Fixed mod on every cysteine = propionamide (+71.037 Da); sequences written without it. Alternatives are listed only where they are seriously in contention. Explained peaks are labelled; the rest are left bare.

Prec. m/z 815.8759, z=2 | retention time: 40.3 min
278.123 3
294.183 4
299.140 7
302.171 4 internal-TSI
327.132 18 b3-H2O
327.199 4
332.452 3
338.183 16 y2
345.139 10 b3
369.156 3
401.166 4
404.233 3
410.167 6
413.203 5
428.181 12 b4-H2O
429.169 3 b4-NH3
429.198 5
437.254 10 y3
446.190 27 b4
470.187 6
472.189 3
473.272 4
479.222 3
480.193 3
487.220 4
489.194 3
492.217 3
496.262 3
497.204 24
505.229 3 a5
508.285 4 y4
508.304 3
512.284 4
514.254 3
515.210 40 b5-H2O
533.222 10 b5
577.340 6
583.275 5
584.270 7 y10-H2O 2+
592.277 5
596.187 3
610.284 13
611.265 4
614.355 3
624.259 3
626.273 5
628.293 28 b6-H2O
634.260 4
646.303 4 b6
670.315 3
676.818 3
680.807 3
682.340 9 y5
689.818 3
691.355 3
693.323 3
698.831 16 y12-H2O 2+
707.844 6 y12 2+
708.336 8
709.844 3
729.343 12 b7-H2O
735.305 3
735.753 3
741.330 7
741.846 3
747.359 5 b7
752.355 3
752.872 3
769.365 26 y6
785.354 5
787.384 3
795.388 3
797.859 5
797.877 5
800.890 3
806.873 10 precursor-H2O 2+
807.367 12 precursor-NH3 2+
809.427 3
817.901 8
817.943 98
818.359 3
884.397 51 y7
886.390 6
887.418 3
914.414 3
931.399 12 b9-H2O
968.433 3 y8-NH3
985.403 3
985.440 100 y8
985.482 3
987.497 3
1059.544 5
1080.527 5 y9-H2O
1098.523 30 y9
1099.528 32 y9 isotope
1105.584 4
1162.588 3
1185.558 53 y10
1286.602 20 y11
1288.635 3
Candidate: DTQTSITDSCAVYR
Confidence: confident
Mods: only the fixed ones; Chemical formula: C66H107N19O27S; Monoisotopic mass: 1629.7305 Da; Matched intensity: 61%; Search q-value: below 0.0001; Species: Homo sapiens; Order not fixed by the main ion series: D1-T2, Y13-R14

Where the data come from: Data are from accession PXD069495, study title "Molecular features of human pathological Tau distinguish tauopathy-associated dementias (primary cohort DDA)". Source species: Homo sapiens. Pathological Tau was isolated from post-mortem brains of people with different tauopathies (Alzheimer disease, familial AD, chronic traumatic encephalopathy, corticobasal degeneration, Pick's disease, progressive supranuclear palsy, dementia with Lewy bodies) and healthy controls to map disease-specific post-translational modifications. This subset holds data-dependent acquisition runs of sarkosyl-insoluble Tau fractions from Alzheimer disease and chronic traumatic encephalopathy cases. Conditions of this sample: material: cerebral cortex; clinical group: chronic traumatic encephalopathy; extract: sarkosyl-insoluble fraction. Enzymatic digestion was performed using trypsin. The mass spectrometer used for acquisition was timsTOF Pro.